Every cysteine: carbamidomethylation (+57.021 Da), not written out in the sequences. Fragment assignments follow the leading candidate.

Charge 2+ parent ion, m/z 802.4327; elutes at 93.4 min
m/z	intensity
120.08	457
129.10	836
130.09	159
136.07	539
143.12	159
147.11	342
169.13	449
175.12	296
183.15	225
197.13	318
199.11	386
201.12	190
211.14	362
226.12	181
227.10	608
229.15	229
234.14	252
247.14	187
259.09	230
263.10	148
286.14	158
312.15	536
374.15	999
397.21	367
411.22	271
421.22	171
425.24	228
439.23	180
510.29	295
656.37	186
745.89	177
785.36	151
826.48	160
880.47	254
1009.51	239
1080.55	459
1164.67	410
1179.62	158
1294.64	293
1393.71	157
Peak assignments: nothing assigned
Call: no confident match

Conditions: The enzyme used for digestion was trypsin. Measured on Q Exactive Plus (HCD).